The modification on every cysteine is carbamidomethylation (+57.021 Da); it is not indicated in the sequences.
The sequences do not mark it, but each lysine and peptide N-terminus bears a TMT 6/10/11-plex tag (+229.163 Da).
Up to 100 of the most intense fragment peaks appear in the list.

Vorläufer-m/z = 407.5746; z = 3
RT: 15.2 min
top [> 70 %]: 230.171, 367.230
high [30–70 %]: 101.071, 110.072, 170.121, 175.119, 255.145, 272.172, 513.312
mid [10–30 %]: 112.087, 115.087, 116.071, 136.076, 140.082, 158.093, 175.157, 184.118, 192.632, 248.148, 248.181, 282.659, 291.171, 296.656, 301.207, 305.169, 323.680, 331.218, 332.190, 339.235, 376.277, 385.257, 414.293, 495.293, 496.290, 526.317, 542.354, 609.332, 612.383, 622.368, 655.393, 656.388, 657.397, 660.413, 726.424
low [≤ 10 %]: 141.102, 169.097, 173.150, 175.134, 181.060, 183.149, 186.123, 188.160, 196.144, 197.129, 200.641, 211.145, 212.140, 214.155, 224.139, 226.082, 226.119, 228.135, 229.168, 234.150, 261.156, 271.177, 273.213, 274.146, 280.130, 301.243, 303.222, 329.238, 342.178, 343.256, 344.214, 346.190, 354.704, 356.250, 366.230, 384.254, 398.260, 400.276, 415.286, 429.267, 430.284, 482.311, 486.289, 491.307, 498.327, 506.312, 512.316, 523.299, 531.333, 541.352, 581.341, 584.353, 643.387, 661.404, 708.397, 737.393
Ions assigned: y1 +R at 175.119 | y2 +P at 272.172 | y3 +L at 385.257 | y4 +Q at 513.312 | y5 +V at 612.383 | y6 +N at 726.424 | b1 +H at 367.230 | b1 2+ at 184.118 | b2 +Q at 495.293 | b2 2+ at 248.148 | b3 +N at 609.332 | b3 2+ at 305.169 | b4 +V at 708.397 | b4 2+ at 354.704 | y1-NH3 at 158.093 | y2-NH3 at 255.145 | y4-NH3 at 496.290 | b3-NH3 2+ at 296.656 | b4-NH3 2+ at 346.190 | a1 at 339.235 | a3 at 581.341 | internal LP-CO at 183.149 | internal LP at 211.145 | internal VQ at 228.135 | internal QNV at 342.178 | imm(Q) at 101.071 | imm(H) at 110.072 | imm(R-NH3) at 112.087 | intact tag at 230.171
Peptide: HQNVQLPR (99%)
Formula: C50[13C]4H90N17[15N]O14; Mass error: +2.6 ppm; Explained intensity: 56%; Cleavages seen: 7 of 7

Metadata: Organism(s): Homo sapiens. Experimental condition: run type: fraction series; material: synovial tissue; mixed groups: rheumatoid arthritis pools and osteoarthritis pools; extract: high pH reversed-phase peptide fraction. Protease for the digest: trypsin. The mass spectrometer used was Q Exactive, with HCD as the fragmentation method.